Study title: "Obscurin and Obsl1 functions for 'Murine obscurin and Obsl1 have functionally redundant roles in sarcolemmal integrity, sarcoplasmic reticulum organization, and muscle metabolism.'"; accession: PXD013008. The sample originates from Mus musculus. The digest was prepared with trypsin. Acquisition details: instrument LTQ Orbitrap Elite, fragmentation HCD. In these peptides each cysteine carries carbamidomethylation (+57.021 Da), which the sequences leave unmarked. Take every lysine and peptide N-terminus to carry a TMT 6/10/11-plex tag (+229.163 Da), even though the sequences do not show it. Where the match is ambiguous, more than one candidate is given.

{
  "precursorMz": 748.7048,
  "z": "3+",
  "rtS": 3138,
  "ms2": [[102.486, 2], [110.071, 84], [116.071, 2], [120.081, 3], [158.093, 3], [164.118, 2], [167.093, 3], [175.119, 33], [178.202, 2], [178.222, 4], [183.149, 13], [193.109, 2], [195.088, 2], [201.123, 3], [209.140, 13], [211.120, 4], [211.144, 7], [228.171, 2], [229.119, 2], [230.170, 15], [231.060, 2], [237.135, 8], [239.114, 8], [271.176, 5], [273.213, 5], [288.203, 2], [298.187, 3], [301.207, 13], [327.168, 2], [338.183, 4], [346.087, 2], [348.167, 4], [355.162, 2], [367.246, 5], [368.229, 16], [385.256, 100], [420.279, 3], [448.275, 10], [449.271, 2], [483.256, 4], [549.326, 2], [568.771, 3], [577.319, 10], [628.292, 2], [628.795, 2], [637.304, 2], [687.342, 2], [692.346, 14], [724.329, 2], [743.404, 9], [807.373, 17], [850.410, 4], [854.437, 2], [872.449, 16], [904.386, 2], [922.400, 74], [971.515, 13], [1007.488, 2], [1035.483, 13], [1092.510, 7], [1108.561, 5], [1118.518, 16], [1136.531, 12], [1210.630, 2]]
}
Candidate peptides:
#1 AFEDDDITHVEGSVDPIR, 0.99
Modified residues: only the fixed ones | Calculated mass: 2243.0909 Da | Backbone bonds with an ion: 14 of 17 | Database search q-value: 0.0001 | From protein: Obg-like ATPase 1 (Ola1, Q9CZ30) | Location: 126-143 | Organism: Mus musculus | Neutral mass: 2243.093 Da | Order not shown by the fragments: G12-D15
Peak annotations: imm. H at 110.071, imm. F at 120.081, y(1)-NH3 at 158.093, y(1) at 175.119, internal-PI-CO at 183.149, internal-DI-CO at 201.123, internal-HV-CO at 209.140, internal-TH-CO at 211.120, internal-PI at 211.144, internal-DI at 229.119, intact tag at 230.170, internal-DD at 231.060, internal-HV at 237.135, internal-TH at 239.114, y(2)-NH3 at 271.176, a(1) at 273.213, y(2) at 288.203, b(1) at 301.207, internal-THV at 338.183, internal-DDD at 346.087, y(3)-H2O at 367.246, y(3)-NH3 at 368.229, y(3) at 385.256, a(2) at 420.279, b(2) at 448.275, y(4)-NH3 at 483.256, a(3) at 549.326, b(3) at 577.319, b(9)-H2O²⁺ at 628.292, b(9)-H2O²⁺+i at 628.795, b(9)²⁺ at 637.304, b(4) at 692.346, y(7) at 743.404, b(5) at 807.373, y(8)-H2O at 854.437, y(8) at 872.449, b(6)-H2O at 904.386, b(6) at 922.400, y(9) at 971.515, a(7) at 1007.488, b(7) at 1035.483, b(8)-H2O at 1118.518, b(8) at 1136.531